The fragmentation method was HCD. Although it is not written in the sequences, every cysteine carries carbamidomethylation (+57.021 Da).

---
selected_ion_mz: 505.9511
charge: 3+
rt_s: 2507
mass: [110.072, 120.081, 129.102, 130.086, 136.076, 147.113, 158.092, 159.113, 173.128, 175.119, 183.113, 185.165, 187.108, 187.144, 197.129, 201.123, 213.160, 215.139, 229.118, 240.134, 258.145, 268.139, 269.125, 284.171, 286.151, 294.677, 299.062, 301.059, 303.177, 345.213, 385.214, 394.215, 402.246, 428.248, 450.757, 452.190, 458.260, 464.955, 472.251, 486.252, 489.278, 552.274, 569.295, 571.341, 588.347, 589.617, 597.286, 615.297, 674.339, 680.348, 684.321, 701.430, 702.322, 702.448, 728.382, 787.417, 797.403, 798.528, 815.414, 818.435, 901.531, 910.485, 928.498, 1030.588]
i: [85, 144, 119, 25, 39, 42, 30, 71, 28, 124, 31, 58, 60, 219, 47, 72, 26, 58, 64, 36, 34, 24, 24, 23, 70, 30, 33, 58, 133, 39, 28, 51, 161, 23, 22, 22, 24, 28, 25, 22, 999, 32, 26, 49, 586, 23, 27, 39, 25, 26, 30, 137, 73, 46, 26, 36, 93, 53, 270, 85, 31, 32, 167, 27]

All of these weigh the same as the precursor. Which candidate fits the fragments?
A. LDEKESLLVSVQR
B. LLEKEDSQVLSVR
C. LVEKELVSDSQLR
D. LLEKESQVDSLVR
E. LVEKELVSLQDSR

Answer: A (LDEKESLLVSVQR). Tally of matched b and y ions: 13 for A, 4 for B, 2 for C, 1 for D and 2 for E.

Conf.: secure, 99%
Fragment annotation: 175.119 [y1 +R], 303.177 [y2 +Q], 402.246 [y3 +V], 489.278 [y4 +S], 588.347 [y5 +V], 294.677 [y5²⁺], 701.430 [y6 +L], 1030.588 [y9 +ESL], 229.118 [b2 +LD], 486.252 [b4 +EK], 615.297 [b5 +E], 815.414 [b7 +SL], 928.498 [b8 +L], 158.092 [y1-NH3], 286.151 [y2-NH3], 472.251 [y4-NH3], 597.286 [b5-H2O], 684.321 [b6-H2O], 797.403 [b7-H2O], 910.485 [b8-H2O], 201.123 [a2], 458.260 [a4], 787.417 [a7], 159.113 [internal VS-CO], 185.165 [internal LV-CO], 187.108 [internal VS], 213.160 [internal LV], 240.134 [internal EK-H2O], 258.145 [internal EK]